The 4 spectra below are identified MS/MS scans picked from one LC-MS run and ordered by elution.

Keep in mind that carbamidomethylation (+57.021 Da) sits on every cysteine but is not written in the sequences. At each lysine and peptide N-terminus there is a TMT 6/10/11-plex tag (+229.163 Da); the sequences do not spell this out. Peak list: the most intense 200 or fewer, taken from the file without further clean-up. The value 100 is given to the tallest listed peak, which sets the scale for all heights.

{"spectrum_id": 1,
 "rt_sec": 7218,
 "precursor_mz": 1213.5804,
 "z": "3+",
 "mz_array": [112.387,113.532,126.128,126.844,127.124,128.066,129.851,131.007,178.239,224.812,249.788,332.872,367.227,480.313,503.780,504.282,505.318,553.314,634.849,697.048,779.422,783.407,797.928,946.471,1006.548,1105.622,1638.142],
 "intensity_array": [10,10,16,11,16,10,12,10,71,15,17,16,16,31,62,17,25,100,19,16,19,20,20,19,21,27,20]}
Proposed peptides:
* HLPSDINVYATTAANPTESSYACYYDEK [probable]
PTMs: only the fixed ones
Matched intensity: 66%
Peak annotations: 505.32 -> y2, 783.41 -> y4, 946.47 -> y5, 367.23 -> b1, 480.31 -> b2, 779.42 -> b5, 1006.55 -> b7, 503.78 -> b7++, 1105.62 -> b8, 553.31 -> b8++, 634.85 -> b9++, 797.93 -> b13-H2O++, 126.13 -> reporter, 127.12 -> reporter, 504.28 -> b7++ 13C

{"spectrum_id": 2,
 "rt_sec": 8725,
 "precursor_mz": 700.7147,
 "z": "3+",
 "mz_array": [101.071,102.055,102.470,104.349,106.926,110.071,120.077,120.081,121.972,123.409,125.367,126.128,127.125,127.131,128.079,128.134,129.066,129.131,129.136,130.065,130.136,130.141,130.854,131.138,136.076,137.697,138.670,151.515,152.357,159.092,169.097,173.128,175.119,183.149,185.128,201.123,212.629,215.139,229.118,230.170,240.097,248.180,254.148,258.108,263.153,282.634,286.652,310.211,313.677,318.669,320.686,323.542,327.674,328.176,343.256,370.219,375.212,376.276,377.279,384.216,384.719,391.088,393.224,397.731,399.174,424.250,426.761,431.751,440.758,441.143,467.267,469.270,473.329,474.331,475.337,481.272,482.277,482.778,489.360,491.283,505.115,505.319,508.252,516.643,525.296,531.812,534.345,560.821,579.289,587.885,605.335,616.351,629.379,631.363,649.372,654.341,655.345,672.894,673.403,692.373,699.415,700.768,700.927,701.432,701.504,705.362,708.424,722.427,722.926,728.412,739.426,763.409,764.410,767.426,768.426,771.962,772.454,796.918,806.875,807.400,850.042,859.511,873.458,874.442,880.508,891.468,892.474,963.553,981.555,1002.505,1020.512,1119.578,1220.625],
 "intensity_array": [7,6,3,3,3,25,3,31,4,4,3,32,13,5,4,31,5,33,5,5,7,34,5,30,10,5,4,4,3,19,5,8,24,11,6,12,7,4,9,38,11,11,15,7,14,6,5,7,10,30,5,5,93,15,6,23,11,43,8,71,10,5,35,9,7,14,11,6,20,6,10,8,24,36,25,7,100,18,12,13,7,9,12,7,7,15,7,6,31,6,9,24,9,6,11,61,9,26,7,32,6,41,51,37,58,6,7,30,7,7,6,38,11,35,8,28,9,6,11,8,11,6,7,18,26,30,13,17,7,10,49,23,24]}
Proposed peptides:
* GHTELLTVEQALADFAR [secure]
PTMs: only the fixed ones
Matched intensity: 62%
Peak annotations: 175.12 -> y1, 393.22 -> y3, 508.25 -> y4, 579.29 -> y5, 692.37 -> y6, 763.41 -> y7, 891.47 -> y8, 1020.51 -> y9, 1119.58 -> y10, 1220.63 -> y11, 424.25 -> b2, 212.63 -> b2++, 525.30 -> b3, 263.15 -> b3++, 654.34 -> b4, 327.67 -> b4++, 767.43 -> b5, 384.22 -> b5++, 880.51 -> b6, 440.76 -> b6++, 981.56 -> b7, 491.28 -> b7++, 605.34 -> b9++, 873.46 -> y8-H2O, 874.44 -> y8-NH3, 1002.51 -> y9-H2O, 254.15 -> b3-H2O++, 318.67 -> b4-H2O++, 375.21 -> b5-H2O++, 431.75 -> b6-H2O++, 963.55 -> b7-H2O, 482.28 -> b7-H2O++, 531.81 -> b8-H2O++, 739.43 -> a5, 173.13 -> TV-CO internal, 185.13 -> AL internal, 201.12 -> TV internal, 215.14 -> LT internal, 229.12 -> VE internal, 240.10 -> EQ-H2O internal, 258.11 -> EQ internal, 101.07 -> imm Q, 102.06 -> imm E, 110.07 -> imm H, 120.08 -> imm F, 230.17 -> cleaved tag, 126.13 -> reporter, 127.13 -> reporter, 127.13 -> reporter, 128.13 -> reporter, 129.13 -> reporter, 129.14 -> reporter, 130.14 -> reporter, 130.14 -> reporter, 131.14 -> reporter, 328.18 -> b4++ 13C, 384.72 -> b5++ 13C, 482.78 -> b7-H2O++ 13C, 655.35 -> b4 13C, 764.41 -> y7 13C, 768.43 -> b5 13C, 892.47 -> y8 13C

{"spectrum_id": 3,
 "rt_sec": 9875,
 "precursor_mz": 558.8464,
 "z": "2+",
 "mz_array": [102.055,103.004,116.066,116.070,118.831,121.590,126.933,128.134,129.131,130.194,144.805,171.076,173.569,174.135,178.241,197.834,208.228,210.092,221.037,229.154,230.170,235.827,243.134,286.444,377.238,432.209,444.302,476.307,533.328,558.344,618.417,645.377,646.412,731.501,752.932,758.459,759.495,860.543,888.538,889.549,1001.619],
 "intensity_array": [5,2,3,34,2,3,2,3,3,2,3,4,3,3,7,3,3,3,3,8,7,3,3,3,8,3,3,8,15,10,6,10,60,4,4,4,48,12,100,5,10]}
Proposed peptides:
* FVGLLELP [secure]
PTMs: only the fixed ones
Matched intensity: 80%
Peak annotations: 116.07 -> y1, 229.15 -> y2, 377.24 -> b1, 476.31 -> b2, 533.33 -> b3, 646.41 -> b4, 759.50 -> b5, 888.54 -> b6, 1001.62 -> b7, 618.42 -> a4, 731.50 -> a5, 860.54 -> a6, 243.13 -> LE internal, 102.06 -> imm E, 230.17 -> cleaved tag, 128.13 -> reporter, 129.13 -> reporter, 889.55 -> b6 13C

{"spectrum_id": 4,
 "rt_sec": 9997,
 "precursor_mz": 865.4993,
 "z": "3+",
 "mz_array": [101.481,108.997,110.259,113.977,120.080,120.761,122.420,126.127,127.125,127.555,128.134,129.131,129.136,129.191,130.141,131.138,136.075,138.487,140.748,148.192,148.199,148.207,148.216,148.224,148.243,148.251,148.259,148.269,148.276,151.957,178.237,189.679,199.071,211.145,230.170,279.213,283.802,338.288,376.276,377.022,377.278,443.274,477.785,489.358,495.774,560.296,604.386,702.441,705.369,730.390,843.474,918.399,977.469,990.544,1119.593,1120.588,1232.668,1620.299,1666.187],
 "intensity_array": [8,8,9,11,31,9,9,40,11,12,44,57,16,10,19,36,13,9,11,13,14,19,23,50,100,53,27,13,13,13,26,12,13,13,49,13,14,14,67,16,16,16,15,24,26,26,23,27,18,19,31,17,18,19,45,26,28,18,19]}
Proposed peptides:
* VDQGTLFELILAANYLDIK [probable]
PTMs: only the fixed ones
Matched intensity: 45%
Peak annotations: 376.28 -> y1, 489.36 -> y2, 604.39 -> y3, 730.39 -> b5, 843.47 -> b6, 990.54 -> b7, 1119.59 -> b8, 1232.67 -> b9, 120.08 -> imm F, 136.08 -> imm Y, 230.17 -> cleaved tag, 126.13 -> reporter, 127.13 -> reporter, 128.13 -> reporter, 129.13 -> reporter, 129.14 -> reporter, 130.14 -> reporter, 131.14 -> reporter, 377.28 -> y1 13C, 1120.59 -> b8 13C

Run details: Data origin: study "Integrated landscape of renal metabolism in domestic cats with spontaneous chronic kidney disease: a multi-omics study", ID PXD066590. This one is from Felis catus. The study profiles metabolic reprogramming in the kidneys of domestic cats with spontaneous chronic kidney disease, comparing healthy controls, early-stage (IRIS 1/2) and late-stage (IRIS 3/4) CKD. Renal cortex and medulla proteomes were measured with TMT 6-plex multiplexing, with pooled reference channels in every set, alongside serum metabolomics and tissue RNA-seq. Conditions of this sample: material: kidney medulla. Protease: trypsin. The measurements were made on Orbitrap Fusion Lumos.